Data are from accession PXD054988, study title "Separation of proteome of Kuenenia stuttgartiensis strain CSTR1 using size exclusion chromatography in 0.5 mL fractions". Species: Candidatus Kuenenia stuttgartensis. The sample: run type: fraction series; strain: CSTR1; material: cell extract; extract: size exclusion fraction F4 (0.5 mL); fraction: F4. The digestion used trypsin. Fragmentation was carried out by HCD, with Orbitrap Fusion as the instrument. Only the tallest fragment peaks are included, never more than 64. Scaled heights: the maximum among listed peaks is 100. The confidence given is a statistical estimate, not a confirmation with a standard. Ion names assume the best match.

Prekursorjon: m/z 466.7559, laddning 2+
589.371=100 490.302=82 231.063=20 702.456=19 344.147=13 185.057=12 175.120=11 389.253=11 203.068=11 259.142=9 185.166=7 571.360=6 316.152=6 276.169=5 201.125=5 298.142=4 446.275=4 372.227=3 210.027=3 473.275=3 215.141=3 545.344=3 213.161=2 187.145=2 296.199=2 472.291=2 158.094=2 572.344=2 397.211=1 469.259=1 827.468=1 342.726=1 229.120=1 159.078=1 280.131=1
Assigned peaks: 158.09 y1-NH3, 175.12 y1, 185.17 internal-IV-CO, 187.15 internal-TL-CO, 201.13 internal-VT, 203.07 a2, 213.16 internal-IV, 215.14 internal-TL, 229.12 internal-DI, 231.06 b2, 259.14 y2-NH3, 276.17 y2, 316.15 a3, 342.73 y6-H2O^2, 344.15 b3, 372.23 y3-NH3, 389.25 y3, 472.29 y4-H2O, 473.28 y4-NH3, 490.30 y4, 571.36 y5-H2O, 572.34 y5-NH3, 589.37 y5, 702.46 y6
Match: DDIVTLTR
Assignment confidence: 99%
Not ruled out: none in contention
Molecular formula: C39H69N11O15
Intensity explained: 91%
Cleavages seen: 6 of 7
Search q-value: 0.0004
Source protein: Glutamate synthase (NADPH) large chain (KsCSTR_24380, Q1Q3W5)
Protein positions: 493-500
Neutral mass: 931.497 Da
Order not shown by the fragments: none